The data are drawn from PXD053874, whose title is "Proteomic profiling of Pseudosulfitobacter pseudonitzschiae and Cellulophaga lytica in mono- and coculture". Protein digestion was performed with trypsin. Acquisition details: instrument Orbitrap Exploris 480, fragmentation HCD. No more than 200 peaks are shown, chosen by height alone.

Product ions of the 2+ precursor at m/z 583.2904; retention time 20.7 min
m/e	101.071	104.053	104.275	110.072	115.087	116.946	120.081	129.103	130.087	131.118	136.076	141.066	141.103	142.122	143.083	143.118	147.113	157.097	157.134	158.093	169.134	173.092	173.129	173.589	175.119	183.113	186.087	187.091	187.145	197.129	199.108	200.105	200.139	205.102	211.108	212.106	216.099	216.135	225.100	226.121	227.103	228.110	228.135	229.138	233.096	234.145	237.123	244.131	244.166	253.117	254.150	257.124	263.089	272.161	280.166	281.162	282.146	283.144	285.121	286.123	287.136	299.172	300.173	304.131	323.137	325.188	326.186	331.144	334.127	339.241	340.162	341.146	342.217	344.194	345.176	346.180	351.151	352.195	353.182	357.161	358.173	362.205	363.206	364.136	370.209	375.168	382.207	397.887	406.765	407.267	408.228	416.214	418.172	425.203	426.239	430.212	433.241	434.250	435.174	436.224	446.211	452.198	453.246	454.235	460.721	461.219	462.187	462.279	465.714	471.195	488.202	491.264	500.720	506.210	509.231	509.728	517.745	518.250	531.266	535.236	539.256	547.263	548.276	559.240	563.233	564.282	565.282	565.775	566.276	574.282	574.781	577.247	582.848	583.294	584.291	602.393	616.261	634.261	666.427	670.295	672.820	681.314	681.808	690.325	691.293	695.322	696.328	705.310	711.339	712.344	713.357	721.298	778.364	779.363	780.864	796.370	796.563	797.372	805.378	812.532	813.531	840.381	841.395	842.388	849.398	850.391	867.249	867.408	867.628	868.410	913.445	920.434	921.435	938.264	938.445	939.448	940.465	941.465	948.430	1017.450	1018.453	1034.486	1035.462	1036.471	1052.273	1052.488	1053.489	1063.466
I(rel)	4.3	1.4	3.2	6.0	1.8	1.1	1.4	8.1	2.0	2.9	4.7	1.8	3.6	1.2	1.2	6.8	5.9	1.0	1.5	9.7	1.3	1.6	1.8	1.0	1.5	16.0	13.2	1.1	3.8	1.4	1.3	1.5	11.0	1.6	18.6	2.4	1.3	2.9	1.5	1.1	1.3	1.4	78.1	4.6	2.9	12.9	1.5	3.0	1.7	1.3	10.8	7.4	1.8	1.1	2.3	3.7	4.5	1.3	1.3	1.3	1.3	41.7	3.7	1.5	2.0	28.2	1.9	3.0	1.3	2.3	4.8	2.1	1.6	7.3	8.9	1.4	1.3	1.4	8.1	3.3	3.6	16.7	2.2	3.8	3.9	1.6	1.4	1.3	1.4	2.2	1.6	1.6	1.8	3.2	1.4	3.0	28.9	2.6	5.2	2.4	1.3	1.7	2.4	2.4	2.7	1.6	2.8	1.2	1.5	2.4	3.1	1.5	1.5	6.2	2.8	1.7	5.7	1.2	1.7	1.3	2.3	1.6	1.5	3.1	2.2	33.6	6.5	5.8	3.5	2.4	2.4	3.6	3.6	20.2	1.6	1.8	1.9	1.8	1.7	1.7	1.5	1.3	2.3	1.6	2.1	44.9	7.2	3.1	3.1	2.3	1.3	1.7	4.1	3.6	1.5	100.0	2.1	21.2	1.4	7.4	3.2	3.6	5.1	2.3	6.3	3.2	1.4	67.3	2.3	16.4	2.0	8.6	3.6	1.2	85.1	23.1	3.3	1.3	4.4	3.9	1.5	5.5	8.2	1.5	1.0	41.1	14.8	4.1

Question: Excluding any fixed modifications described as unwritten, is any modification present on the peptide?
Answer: No, there is none to report.

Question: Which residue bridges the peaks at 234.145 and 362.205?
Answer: The peaks are 128.060 apart, matching glutamine (Q) with residue mass 128.059.

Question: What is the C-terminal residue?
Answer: Lysine (K)

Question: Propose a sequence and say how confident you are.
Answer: INAATMMAQSK (99%)

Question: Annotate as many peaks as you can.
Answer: 796.37 = y7 | 938.45 = y9 | 228.14 = b2 | 867.41 = y8 | 695.32 = y6 | 299.17 = b3 | 1052.49 = y10 | 564.28 = y5 | 433.24 = y4 | 939.45 = y9 iso1 | 797.37 = y7 iso1 | 583.29 = precursor++ | 211.11 = b2-NH3 | 362.21 = y3 | 868.41 = y8 iso1 | 1053.49 = y10 iso1 | 186.09 = int(NA) | 234.15 = y2 | 200.14 = a2 | 158.09 = int(NA-CO) | 345.18 = y3-NH3 | 920.43 = y9-H2O | 1035.46 = y10-NH3 | 129.10 = y1-H2O | 353.18 = b4-NH3 | 257.12 = int(NAA) | 344.19 = y3-H2O | 696.33 = y6 iso1 | 565.28 = y5 iso1 | 849.40 = y8-H2O | 147.11 = y1 | 517.75 = y10-H2O++ | 1034.49 = y10-H2O | 435.17 = int(ATMM) | 229.14 = b2 iso1 | 282.15 = b3-NH3 | 101.07 = immonium Q | 778.36 = y7-H2O | 370.21 = b4 | 364.14 = int(TMM) | 281.16 = b3-H2O | 300.17 = b3 iso1 | 921.44 = y9-H2O iso1 | 779.36 = y7-H2O iso1 | 358.17 = int(NAAT) | 425.20 = y8-H2O++ | 331.14 = int(MAQ) | 244.13 = int(AAT) | 233.10 = int(TM) | 216.14 = y2-H2O | 462.19 = int(MMAQ) | 460.72 = y9-H2O++ | 574.28 = precursor-H2O++ | 574.78 = precursor-H2O++ iso1 | 454.24 = b5-NH3 | 453.25 = b5-H2O | 363.21 = y3 iso1 | 130.09 = y1-NH3 | 263.09 = int(MM) | 115.09 = int(AA-CO) | 375.17 = int(AATM) | 461.22 = y9-H2O++ iso1 | 205.10 = int(TM-CO) | 173.09 = int(AT) | 342.22 = a4 | 416.21 = y4-NH3 | 304.13 = int(ATM) | 1036.47 = y10-NH3 iso1 | 200.11 = int(AQ) | 104.05 = immonium M | 346.18 = y3-NH3 iso1 | 352.20 = b4-H2O | 216.10 = int(QS) | 287.14 = int(AQS) | 286.12 = int(ATM-H2O) | 334.13 = int(MMA) | 518.25 = y10-H2O++ iso1 | 143.08 = int(AA) | 187.09 = int(NA) iso1 | 226.12 = int(AAT-H2O)

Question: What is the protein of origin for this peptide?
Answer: L-glutamate gamma-semialdehyde dehydrogenase (Celly_0635, F0RB68, Cellulophaga lytica), residues 122 to 132.

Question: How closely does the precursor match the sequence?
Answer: By calculation the m/z is 583.2888, which means an error of +2.7 ppm.